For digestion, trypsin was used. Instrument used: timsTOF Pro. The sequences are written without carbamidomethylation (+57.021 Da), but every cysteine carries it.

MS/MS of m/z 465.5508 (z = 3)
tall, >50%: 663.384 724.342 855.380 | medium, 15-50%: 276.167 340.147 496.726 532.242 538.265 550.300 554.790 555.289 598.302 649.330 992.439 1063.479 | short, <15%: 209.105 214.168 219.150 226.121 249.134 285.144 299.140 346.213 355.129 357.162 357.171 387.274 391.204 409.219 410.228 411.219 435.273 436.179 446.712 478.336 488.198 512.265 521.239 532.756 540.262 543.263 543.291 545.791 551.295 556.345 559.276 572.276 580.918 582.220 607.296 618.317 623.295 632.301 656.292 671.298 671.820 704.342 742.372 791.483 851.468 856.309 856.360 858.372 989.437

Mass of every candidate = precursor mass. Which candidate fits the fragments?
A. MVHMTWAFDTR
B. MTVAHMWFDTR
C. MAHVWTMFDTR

The peptide is MTVAHMWFDTR (B). Matched fragment ions of the b and y series: 3 for A, 11 for B and 4 for C.

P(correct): 99%
Identified fragments: 276.167 -> y2+; 538.265 -> y4+; 724.342 -> y5+; 855.380 -> y6+; 992.439 -> y7+; 496.726 -> y7++; 1063.479 -> y8+; 532.242 -> y8++; 632.301 -> y10++; 540.262 -> b5+; 671.298 -> b6+; 521.239 -> y4-NH3+; 623.295 -> y10-H2O++; 512.265 -> a5+; 209.105 -> internal-AH; 340.147 -> internal-AHM; 409.219 -> internal-TVAH